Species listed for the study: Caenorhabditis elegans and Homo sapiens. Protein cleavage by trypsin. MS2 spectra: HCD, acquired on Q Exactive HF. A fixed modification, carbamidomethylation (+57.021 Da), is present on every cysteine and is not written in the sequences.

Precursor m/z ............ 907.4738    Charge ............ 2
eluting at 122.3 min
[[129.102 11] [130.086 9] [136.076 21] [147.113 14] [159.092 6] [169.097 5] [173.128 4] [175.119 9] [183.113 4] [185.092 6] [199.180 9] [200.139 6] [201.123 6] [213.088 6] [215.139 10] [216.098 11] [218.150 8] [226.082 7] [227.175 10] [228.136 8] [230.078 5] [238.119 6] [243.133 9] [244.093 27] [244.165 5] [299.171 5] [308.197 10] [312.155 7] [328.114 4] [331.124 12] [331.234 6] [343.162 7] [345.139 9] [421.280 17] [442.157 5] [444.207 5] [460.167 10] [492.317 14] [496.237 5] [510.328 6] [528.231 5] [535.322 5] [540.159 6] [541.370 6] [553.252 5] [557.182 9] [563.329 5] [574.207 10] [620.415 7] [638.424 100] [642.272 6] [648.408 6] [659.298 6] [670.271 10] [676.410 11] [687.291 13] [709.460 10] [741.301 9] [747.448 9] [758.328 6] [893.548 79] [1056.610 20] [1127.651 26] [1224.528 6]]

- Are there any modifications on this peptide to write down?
  None to report.

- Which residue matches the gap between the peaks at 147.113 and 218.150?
  The distance between the peaks is 71.037, which fits the residue mass of alanine (A), 71.037.

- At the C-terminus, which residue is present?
  Lysine (K)

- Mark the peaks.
  147.113: y1 +K
218.150: y2 +A
331.234: y3 +L
541.370: y5 +PL
638.424: y6 +P
709.460: y7 +A
893.548: y9 +PS
1056.610: y10 +Y
1127.651: y11 +A
244.093: b2 +NE
345.139: b3 +T
460.167: b4 +D
574.207: b5 +N
687.291: b6 +I
758.328: b7 +A
129.102: y1-H2O
130.086: y1-NH3
200.139: y2-H2O
201.123: y2-NH3
226.082: b2-H2O
328.114: b3-NH3
442.157: b4-H2O
557.182: b5-NH3
670.271: b6-NH3
741.301: b7-NH3
216.098: a2
659.298: a6
169.097: internal AP
185.092: internal PS
199.180: internal LL-CO
227.175: internal LL
228.136: internal NI
230.078: internal DN
299.171: internal NIA
308.197: internal PPL
331.124: internal TDN
343.162: internal DNI
421.280: internal PPLL
444.207: internal TDNI
492.317: internal PPLLA
136.076: imm. Y

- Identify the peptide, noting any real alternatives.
  #1 NETDNIAYPSAPPLLAK (confidence 0.99)

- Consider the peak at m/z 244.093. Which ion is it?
  m/z 244.093 is labelled b2, which refers to the first 2 residues (NE), charge 1+.

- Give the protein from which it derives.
  Transmembrane protein 210 (CELE_ZK154.6, Q94315, Caenorhabditis elegans), residues 131 to 147.

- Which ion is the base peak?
  mz=638.424; ion=y6; description=the last 6 residues (PPLLAK), charge 1+

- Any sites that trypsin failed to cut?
  Count: 0.